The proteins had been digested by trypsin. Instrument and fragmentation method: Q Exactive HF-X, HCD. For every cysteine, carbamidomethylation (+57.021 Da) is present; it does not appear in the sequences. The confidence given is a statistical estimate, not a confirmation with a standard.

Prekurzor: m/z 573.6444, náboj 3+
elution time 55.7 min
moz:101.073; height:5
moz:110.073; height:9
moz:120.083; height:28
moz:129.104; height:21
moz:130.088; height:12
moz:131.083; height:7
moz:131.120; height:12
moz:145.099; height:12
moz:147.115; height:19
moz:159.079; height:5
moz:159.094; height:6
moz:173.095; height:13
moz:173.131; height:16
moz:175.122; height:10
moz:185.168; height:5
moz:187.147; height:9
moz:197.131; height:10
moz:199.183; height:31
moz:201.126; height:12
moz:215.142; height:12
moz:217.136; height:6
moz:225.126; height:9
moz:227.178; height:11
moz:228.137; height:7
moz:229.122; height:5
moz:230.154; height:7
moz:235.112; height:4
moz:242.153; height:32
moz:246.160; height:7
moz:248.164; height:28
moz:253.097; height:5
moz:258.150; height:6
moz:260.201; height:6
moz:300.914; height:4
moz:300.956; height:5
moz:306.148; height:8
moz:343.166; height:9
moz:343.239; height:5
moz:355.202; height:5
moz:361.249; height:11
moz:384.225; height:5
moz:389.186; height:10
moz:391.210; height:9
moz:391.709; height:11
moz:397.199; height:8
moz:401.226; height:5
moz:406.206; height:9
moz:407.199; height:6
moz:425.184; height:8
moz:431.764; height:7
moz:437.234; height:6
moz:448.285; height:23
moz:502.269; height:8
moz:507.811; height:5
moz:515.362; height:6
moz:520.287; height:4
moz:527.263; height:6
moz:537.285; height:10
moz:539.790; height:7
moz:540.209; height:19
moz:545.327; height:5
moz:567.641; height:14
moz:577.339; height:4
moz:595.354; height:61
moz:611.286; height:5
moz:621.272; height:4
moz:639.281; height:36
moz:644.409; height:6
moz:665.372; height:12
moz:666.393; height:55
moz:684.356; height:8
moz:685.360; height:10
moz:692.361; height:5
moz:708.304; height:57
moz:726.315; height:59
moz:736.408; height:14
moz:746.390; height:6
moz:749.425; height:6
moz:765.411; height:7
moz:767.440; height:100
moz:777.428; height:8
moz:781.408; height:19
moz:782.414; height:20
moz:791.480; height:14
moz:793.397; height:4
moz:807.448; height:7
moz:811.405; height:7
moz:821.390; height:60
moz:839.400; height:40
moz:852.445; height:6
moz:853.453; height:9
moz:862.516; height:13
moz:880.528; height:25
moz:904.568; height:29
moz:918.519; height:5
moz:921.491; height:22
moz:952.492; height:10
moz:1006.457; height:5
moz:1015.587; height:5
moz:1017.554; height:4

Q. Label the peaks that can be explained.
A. y1 +K 147.115 | y2 +T 248.164 | y3 +I 361.249 | y4 +S 448.285 | y5 +F 595.354 | y6 +A 666.393 | y7 +T 767.440 | y7++ 384.225 | y8 +L 880.528 | b2 +SA 159.079 | b4 +EH 425.184 | b5 +D 540.209 | b6 +V 639.281 | b7 +S 726.315 | b8 +I 839.400 | b9 +L 952.492 | y1-H2O 129.104 | y1-NH3 130.088 | y2-H2O 230.154 | y3-H2O 343.239 | y5-H2O 577.339 | y7-H2O 749.425 | y8-H2O 862.516 | y8-H2O++ 431.764 | y15-H2O++ 807.448 | b6-H2O 621.272 | b7-H2O 708.304 | b8-H2O 821.390 | a2 131.083 | a6 611.286 | a8 811.405 | p-H2O+++ 567.641 | internal TA-CO 145.099 | internal TA 173.095 | internal SI-CO 173.131 | internal LT-CO 187.147 | internal LT-H2O 197.131 | internal IL-CO 199.183 | internal SI 201.126 | internal LT 215.142 | internal IL 227.178 | internal FS 235.112 | internal HD 253.097 | internal AFS 306.148 | internal TAFS 407.199 | H immonium 110.073 | F immonium 120.083

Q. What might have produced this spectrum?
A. SAEHDVSILTAFSITK
Certainty: confident